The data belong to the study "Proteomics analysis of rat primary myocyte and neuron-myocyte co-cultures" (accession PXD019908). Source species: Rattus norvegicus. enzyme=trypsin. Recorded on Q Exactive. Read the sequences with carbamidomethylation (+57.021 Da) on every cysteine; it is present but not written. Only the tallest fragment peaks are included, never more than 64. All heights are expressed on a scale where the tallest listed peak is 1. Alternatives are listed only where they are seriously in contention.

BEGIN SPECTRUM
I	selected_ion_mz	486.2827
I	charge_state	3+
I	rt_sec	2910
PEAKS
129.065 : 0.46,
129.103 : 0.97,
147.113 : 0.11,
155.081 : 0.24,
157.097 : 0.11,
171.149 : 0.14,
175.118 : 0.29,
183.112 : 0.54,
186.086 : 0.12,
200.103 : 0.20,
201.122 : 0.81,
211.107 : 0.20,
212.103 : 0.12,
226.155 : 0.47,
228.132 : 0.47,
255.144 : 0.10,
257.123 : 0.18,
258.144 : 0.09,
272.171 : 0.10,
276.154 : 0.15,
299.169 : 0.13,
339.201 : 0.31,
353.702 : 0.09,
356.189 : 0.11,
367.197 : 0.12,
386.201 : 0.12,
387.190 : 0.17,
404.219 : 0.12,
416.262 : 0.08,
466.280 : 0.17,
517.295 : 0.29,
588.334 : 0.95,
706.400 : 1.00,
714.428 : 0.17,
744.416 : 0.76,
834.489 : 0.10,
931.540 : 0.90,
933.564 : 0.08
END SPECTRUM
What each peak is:
  129.065 b2
  175.118 y1
  186.086 int. GAG
  200.103 b3
  228.132 int. GAV
  255.144 y2-NH3
  257.123 b4
  272.171 y2
  299.169 int. AGAV
  353.702 y6 2+
  466.280 y8 2+
  706.400 y6
  834.489 y7
  931.540 y8
Call: AGAGAVVPKPSHLPR - very high, 99%
Elemental formula: C65H109N21O17
Calculated monoisotopic mass: 1455.8310 Da
Error: -3.3 ppm
Explained intensity: 37%
Bonds covered: 8 of 14
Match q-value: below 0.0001
Neutral mass: 1455.826 Da
Stretches of unproven order: A1-G2, A5-V7, P10-L13